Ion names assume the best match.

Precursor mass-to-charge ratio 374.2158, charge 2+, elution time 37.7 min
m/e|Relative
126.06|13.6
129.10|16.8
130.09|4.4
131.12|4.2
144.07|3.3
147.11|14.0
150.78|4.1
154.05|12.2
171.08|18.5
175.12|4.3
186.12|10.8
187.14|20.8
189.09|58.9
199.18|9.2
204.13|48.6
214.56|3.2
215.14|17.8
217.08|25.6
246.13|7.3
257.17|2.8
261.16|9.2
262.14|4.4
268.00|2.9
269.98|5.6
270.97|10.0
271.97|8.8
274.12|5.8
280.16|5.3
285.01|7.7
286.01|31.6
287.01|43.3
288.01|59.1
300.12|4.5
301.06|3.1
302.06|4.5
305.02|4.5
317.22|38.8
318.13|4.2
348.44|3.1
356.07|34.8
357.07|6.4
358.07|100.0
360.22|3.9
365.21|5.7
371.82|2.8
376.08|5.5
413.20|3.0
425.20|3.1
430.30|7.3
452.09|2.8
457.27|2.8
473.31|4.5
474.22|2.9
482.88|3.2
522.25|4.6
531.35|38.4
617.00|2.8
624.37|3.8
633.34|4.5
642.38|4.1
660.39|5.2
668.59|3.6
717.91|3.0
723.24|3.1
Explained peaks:
129.10,y1-H2O
130.09,y1-NH3
147.11,y1
186.12,y2-H2O
189.09,a2
204.13,y2
217.08,b2
257.17,y5-H2O++
300.12,b3-H2O
317.22,y3
318.13,b3
365.21,precursor-H2O++
413.20,b4-H2O
430.30,y4
457.27,internal ETLL
531.35,y5
642.38,y6-H2O
660.39,y6
Putative peptide: SETLLGK
Confidence: very strong, 99%
Error: -0.5 ppm; Share of listed intensity explained: 36%; Bonds covered: 6 of 6; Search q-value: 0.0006; Taxon: Chlamydomonas reinhardtii; Measured neutral mass: 746.417 Da; Residues the ladder does not order: none

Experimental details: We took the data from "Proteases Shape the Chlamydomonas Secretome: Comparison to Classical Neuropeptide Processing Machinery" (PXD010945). The sample comes from Chlamydomonas reinhardtii. The sample: material: soluble secretome of mating gametes; extract: SDS-PAGE gel slice, tryptic digest. The proteins were cleaved with trypsin. The instrument was Orbitrap Fusion.